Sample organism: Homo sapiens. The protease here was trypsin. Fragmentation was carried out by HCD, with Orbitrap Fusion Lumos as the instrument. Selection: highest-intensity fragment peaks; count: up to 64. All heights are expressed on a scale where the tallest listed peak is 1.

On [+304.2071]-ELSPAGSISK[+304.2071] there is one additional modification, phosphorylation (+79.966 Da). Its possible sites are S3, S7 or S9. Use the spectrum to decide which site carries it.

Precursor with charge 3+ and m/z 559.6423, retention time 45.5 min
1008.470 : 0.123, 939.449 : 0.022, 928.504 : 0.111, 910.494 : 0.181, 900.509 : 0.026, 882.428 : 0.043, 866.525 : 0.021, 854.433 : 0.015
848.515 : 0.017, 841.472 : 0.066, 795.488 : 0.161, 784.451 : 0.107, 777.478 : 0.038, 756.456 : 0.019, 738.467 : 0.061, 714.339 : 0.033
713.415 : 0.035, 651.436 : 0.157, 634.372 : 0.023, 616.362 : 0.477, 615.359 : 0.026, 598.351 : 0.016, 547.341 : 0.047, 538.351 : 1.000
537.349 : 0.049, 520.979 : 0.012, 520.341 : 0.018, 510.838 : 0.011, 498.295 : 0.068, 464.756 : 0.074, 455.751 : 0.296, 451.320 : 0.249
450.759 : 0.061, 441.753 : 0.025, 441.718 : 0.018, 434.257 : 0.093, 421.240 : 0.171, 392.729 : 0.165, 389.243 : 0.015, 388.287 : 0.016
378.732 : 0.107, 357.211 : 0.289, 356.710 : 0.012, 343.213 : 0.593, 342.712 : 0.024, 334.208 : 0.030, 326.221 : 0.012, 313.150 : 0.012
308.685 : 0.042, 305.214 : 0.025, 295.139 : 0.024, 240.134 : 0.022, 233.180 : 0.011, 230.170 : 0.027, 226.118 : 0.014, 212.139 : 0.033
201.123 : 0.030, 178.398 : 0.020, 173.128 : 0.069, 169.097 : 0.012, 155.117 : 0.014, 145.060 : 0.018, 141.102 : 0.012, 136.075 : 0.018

y(4) at 738.467, y(5) at 795.488 and b(5) at 882.428 can be explained by S3 but not by S7. y(2) at 538.351, y(3) at 651.436 and y(5) at 795.488 can be matched with the modification on S3, but not with it on S9. Assigned site S3: [+304.2071]-ELS[+79.9663]PAGSISK[+304.2071].

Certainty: 0.99
Annotation: 451.320: y(1) | 538.351: y(2) | 651.436: y(3) | 326.221: y(3)++ | 738.467: y(4) | 795.488: y(5) | 866.525: y(6) | 434.257: b(1) | 547.341: b(2) | 714.339: b(3) | 882.428: b(5) | 939.449: b(6) | 520.341: y(2)-H2O | 777.478: y(5)-H2O | 389.243: y(5)-H2O++ | 848.515: y(6)-H2O | 616.362: b(3)-H3PO4 | 713.415: b(4)-H3PO4 | 784.451: b(5)-H3PO4 | 841.472: b(6)-H3PO4 | 928.504: b(7)-H3PO4 | 1008.470: b(7)-H2O | 854.433: a(5) | 141.102: internal PA-CO | 145.060: internal GS | 169.097: internal PA | 173.128: internal SI-CO | 201.123: internal SI | 226.118: internal PAG | 313.150: internal PAGS | 305.214: whole tag